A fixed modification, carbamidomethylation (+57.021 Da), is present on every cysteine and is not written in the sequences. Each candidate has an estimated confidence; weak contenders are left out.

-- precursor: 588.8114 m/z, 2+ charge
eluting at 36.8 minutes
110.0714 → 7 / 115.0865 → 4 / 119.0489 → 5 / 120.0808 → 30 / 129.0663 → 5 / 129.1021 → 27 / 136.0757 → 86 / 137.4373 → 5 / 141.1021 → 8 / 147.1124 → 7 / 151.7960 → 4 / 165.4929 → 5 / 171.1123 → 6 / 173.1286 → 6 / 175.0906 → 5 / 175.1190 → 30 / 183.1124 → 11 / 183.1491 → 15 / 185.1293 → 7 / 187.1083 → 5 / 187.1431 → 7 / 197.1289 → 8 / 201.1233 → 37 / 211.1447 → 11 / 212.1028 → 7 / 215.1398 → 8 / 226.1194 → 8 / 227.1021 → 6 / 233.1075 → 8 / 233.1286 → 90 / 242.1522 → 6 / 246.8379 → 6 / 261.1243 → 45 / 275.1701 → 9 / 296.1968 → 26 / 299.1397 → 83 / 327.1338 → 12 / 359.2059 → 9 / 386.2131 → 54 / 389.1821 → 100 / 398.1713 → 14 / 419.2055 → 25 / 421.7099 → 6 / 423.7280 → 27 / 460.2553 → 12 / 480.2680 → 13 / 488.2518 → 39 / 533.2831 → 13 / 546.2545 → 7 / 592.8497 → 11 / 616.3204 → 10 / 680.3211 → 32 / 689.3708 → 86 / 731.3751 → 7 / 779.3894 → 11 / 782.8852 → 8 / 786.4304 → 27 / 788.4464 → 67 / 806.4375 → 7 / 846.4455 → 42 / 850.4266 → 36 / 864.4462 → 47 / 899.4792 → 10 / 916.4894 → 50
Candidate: PYQVVGFPNR, firm, 99%
Modifications: none
Formula: C55H81N15O14
Theoretical neutral mass: 1175.6087 Da
Bond coverage: 6 of 9
Taxon: Homo sapiens
Fragment assignments:
110.0714 → 7 (n/a) / 115.0865 → 4 (n/a) / 119.0489 → 5 (n/a) / 120.0808 → 30 (immonium F) / 129.0663 → 5 (n/a) / 129.1021 → 27 (n/a) / 136.0757 → 86 (immonium Y) / 137.4373 → 5 (n/a) / 141.1021 → 8 (n/a) / 147.1124 → 7 (n/a) / 151.7960 → 4 (n/a) / 165.4929 → 5 (n/a) / 171.1123 → 6 (n/a) / 173.1286 → 6 (n/a) / 175.0906 → 5 (n/a) / 175.1190 → 30 (y1) / 183.1124 → 11 (n/a) / 183.1491 → 15 (n/a) / 185.1293 → 7 (n/a) / 187.1083 → 5 (n/a) / 187.1431 → 7 (n/a) / 197.1289 → 8 (n/a) / 201.1233 → 37 (n/a) / 211.1447 → 11 (n/a) / 212.1028 → 7 (PN internal) / 215.1398 → 8 (n/a) / 226.1194 → 8 (n/a) / 227.1021 → 6 (n/a) / 233.1075 → 8 (n/a) / 233.1286 → 90 (a2) / 242.1522 → 6 (n/a) / 246.8379 → 6 (n/a) / 261.1243 → 45 (b2) / 275.1701 → 9 (n/a) / 296.1968 → 26 (n/a) / 299.1397 → 83 (n/a) / 327.1338 → 12 (n/a) / 359.2059 → 9 (n/a) / 386.2131 → 54 (y3) / 389.1821 → 100 (b3) / 398.1713 → 14 (n/a) / 419.2055 → 25 (n/a) / 421.7099 → 6 (n/a) / 423.7280 → 27 (n/a) / 460.2553 → 12 (a4) / 480.2680 → 13 (n/a) / 488.2518 → 39 (b4) / 533.2831 → 13 (y4) / 546.2545 → 7 (n/a) / 592.8497 → 11 (n/a) / 616.3204 → 10 (n/a) / 680.3211 → 32 (n/a) / 689.3708 → 86 (y6) / 731.3751 → 7 (n/a) / 779.3894 → 11 (n/a) / 782.8852 → 8 (n/a) / 786.4304 → 27 (n/a) / 788.4464 → 67 (y7) / 806.4375 → 7 (n/a) / 846.4455 → 42 (n/a) / 850.4266 → 36 (n/a) / 864.4462 → 47 (n/a) / 899.4792 → 10 (y8-NH3) / 916.4894 → 50 (y8)

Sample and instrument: organism=Homo sapiens. For digestion, trypsin was used. MS/MS fragmentation: HCD.